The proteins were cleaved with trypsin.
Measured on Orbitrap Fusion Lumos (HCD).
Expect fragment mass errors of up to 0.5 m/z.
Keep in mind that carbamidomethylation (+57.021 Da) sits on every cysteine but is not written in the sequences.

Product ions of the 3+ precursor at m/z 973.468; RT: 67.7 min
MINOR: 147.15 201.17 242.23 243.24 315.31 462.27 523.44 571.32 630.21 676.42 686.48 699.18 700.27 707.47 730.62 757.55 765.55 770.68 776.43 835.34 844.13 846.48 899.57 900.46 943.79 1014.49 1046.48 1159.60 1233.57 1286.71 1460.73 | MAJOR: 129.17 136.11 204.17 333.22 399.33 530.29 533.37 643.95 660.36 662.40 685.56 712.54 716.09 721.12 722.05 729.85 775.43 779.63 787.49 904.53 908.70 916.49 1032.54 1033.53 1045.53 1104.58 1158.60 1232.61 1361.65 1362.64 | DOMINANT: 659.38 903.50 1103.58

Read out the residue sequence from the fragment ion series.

The precursor ion at m/z 973.468 carries charge 3+, so its neutral mass is 2917.382 Da.

Here is the y series, read from the C-terminus and starting from water plus a proton (19.018):
y1 147.15: +128.13 = K/Q
y2 204.17: +57.02 = G
y3 333.22: +129.05 = E
y4 462.27: +129.05 = E
y5 533.37: +71.10 = A
y6 662.40: +129.03 = E
y7 775.43: +113.03 = L/I
y8 846.48: +71.05 = A
y9 903.50: +57.02 = G
y10 1032.54: +129.04 = E
y11 1103.58: +71.04 = A
y12 1232.61: +129.03 = E
y13 1361.65: +129.04 = E
y14 1460.73: +99.08 = V
Subtracting the last y ion from MH+: 1457.66 = an open gap

We read the b series from the N-terminus, starting from a proton (1.007):
b(n) 399.33: +398.32 = an open gap
b(n) 530.29: +130.96 = M
b(n) 659.38: +129.09 = E
b(n) 787.49: +128.11 = K/Q
b(n) 916.49: +129.00 = E
b(n) 1045.53: +129.04 = E
b(n) 1158.60: +113.07 = L/I
b(n) 1286.71: +128.11 = K/Q

The complement of y 1460.73 lies 171.96 from b 1286.71: a gap, perhaps A + T, or D + G

What the steps support is <gap 398.32>ME(K/Q)EEL(K/Q)<gap 171.96>VEEAEGALEAEEG(K/Q); they leave the rest open. Mass does not tell L from I, so L stands for either.

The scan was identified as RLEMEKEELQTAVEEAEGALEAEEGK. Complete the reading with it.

RLE weighs 398.228, for the gap of 398.32.
TA weighs 172.085, for the gap of 171.96.
Total: 2917.386 Da calculated, 2917.382 Da from the precursor.

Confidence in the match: firm
Explained peaks: 129.17 = a1 or y1-18; 147.15 = y1; 204.17 = y2; 242.23 = a2; 315.31 = y3-18; 333.22 = y3; 399.33 = b3; 462.27 = y4; 523.44 = b8^2+; 530.29 = b4; 533.37 = y5; 643.95 = b10^2+; 659.38 = b5; 660.36 = b5 13C; 662.40 = y6; 729.85 = b12^2+; 757.55 = y15-18^2+ or y7-18; 770.68 = b13-18^2+; 775.43 = y7; 776.43 = y7 13C; 779.63 = b13^2+; 787.49 = b6; 844.13 = b14^2+; 846.48 = y8; 899.57 = b15-18^2+ or b7-17; 903.50 = y9; 904.53 = y9 13C; 908.70 = b15^2+; 916.49 = b7; 1014.49 = y10-18; 1032.54 = y10; 1033.53 = y10 13C; 1045.53 = b8; 1046.48 = b8 13C; 1103.58 = y11; 1104.58 = y11 13C; 1158.60 = b9; 1159.60 = b9 13C; 1232.61 = y12; 1233.57 = y12 13C; 1286.71 = b10; 1361.65 = y13; 1362.64 = y13 13C; 1460.73 = y14